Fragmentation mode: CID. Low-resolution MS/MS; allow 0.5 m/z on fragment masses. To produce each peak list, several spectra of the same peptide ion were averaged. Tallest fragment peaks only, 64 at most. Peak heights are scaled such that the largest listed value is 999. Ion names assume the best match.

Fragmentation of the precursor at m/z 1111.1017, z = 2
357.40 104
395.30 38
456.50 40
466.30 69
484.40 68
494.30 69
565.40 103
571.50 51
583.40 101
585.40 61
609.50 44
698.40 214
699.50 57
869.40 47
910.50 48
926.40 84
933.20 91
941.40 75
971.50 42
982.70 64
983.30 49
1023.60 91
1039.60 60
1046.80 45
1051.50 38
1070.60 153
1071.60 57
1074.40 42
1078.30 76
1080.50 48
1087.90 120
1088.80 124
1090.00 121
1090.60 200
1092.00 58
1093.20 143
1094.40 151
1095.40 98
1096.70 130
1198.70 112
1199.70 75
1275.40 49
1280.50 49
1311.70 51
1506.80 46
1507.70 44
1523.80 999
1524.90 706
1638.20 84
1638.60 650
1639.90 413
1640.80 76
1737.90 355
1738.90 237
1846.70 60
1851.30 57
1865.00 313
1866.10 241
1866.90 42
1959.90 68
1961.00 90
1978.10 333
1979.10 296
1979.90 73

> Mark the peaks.
357.40: y3 +LPK; 585.40: y5 +EV; 1070.60: y9; 1198.70: y10 +Q; 1311.70: y11 +L; 1523.80: y13 +PD; 1638.60: y14 +D; 1737.90: y15 +V; 869.40: y15(2+); 926.40: y16(2+) +I; 982.70: y17(2+) +L; 484.40: b5; 583.40: b6 +V; 698.40: b7 +D; 910.50: b9 +PD; 1023.60: b10 +L; 1865.00: b17; 1978.10: b18 +L; 1506.80: y13-NH3; 466.30: b5-H2O; 565.40: b6-H2O; 1961.00: b18-NH3; 699.50: b7+i; 1071.60: y9+i; 1199.70: y10+i; 1524.90: y13+i; 1738.90: y15+i; 1866.10: b17+i; 1979.10: b18+i

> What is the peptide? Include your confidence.
ASVLIVDPDLQENLEEVLPK, 99%

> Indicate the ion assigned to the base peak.
That peak, m/z 1523.80, is y13: the last 13 residues (PDLQENLEEVLPK), charge 1+.

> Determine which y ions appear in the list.
y3, y5, y9, y10, y11, y13, y14, y15, y16 and y17.

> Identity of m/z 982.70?
m/z 982.70 is due to y17(2+), that is, the last 17 residues (LIVDPDLQENLEEVLPK), charge 2+.